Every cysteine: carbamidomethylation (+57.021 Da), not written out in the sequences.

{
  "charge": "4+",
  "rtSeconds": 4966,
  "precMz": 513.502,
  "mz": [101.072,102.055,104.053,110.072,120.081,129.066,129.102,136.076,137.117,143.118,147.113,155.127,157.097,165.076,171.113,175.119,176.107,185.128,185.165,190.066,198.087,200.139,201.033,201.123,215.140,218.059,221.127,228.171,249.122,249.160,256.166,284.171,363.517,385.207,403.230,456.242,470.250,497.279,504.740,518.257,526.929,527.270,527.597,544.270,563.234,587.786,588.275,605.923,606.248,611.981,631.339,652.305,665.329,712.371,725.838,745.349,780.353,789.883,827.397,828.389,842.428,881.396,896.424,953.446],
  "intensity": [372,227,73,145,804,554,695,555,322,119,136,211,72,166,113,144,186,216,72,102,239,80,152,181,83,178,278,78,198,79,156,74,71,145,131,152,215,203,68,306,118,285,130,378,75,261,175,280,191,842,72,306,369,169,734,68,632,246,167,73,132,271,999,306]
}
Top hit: GCGVVKFESPEVAERACR 99%
Modifications: only the fixed ones; Monoisotopic mass: 2049.9724 Da; Explained intensity: 32%; Source protein: Heterogeneous nuclear ribonucleoprotein M (HNRNPM, P52272); Residues: 693-710; Neutral mass: 2049.979 Da; Residues the ladder does not order: G3-V5, P10-E14, R15-C17
Fragment matches:
611.981 → y_16 3+
120.081 → imm. F
725.838 → y_12 2+
544.270 → y_9 2+
665.329 → y_17 3+
652.305 → y_11 2+
587.786 → y_10 2+
789.883 → y_13 2+
102.055 → imm. E
218.059 → b_2
256.166 → internal-GVV
175.119 → y_1
526.929 → y_13 3+
190.066 → a_2
745.349 → b_14 2+

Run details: The analysed material came from Homo sapiens. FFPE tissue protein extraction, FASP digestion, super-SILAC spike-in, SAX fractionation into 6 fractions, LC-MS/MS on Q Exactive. The sample: material: FFPE prostate tissue; extract: whole cell protein extract; method: super-SILAC spike-in, SAX fractionation, Q Exactive. enzyme=trypsin. Fragmentation: HCD.